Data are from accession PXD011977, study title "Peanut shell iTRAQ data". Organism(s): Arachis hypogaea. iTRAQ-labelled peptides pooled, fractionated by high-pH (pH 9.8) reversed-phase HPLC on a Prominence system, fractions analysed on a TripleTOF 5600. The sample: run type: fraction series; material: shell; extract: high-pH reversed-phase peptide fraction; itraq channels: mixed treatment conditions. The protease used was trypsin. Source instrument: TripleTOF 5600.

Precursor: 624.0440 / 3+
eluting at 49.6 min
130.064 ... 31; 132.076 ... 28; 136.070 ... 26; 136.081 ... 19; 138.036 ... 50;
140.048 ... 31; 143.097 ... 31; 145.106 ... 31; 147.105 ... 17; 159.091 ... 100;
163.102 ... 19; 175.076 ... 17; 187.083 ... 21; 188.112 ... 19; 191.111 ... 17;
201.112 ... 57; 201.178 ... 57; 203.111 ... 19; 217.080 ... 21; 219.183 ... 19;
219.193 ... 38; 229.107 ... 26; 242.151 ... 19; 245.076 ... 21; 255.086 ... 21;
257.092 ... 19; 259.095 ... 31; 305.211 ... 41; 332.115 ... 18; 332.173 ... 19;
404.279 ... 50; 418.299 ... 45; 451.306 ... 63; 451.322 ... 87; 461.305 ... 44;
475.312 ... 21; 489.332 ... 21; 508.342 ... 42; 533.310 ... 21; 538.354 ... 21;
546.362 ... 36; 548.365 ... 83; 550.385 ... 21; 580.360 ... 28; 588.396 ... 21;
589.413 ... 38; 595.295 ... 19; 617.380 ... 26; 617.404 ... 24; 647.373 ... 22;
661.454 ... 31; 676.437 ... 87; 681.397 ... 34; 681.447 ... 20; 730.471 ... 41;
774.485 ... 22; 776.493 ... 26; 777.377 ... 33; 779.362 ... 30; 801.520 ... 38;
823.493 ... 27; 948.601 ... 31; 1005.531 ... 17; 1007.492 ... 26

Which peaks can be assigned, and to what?
451.322 [y(1)]; 580.360 [y(2)]; 681.397 [y(3)]; 418.299 [b(1)]; 546.362 [b(2)]; 617.380 [b(3)]; 730.471 [b(4)]; 801.520 [b(5)]; 776.493 [y(4)-H2O]; 305.211 [tag ion]

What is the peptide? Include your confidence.
(itraq8)-LQALAFQLTEK(itraq8), near certain